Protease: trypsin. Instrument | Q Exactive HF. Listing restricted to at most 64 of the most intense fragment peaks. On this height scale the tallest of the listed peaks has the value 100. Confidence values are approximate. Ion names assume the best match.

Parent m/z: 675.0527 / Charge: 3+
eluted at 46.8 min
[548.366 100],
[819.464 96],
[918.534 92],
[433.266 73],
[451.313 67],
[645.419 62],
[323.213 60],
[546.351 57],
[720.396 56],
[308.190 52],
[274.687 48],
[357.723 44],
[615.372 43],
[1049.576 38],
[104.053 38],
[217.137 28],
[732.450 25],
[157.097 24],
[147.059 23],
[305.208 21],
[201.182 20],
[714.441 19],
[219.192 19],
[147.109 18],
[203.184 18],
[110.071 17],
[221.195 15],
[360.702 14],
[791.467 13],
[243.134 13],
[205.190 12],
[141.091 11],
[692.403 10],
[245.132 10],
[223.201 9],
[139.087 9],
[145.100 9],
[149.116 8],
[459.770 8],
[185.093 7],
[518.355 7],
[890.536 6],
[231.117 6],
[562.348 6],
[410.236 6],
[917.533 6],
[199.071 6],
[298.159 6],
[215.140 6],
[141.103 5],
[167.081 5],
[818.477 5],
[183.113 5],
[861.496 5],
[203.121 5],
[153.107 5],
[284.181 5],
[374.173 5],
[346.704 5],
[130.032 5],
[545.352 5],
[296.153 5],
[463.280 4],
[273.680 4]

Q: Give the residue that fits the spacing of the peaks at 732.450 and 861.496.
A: A difference of 129.046 is observed; it matches glutamate (E), residue mass 129.043.

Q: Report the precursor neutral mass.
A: Applying (m/z − 1.00728) × 3 yields 2022.136 Da.

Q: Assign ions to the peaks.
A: 548.366: y2+, 819.464: b4+, 918.534: b5+, 433.266: b1+, 451.313: y1+, 645.419: y3+, 323.213: y3++, 546.351: b2+, 720.396: b3+, 274.687: y2++, 357.723: y4-H2O++, 1049.576: b6+, 104.053: imm(M), 217.137: internal-ML-CO, 732.450: y4+, 157.097: internal-SP-CO, 305.208: tag ion, 714.441: y4-H2O+, 791.467: a4+, 243.134: internal-LE, 692.403: a3+, 245.132: internal-ML, 185.093: internal-SP, 518.355: a2+, 890.536: a5+, 215.140: internal-LE-CO, 167.081: internal-SP-H2O, 861.496: y5+, 374.173: internal-MLE

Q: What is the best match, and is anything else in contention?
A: (itraq8)-QIC(pam)VVMLESPPK(itraq8)
P(correct): 90%
Other possibilities: none close

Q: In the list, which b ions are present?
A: b1, b2, b3, b4, b5 and b6.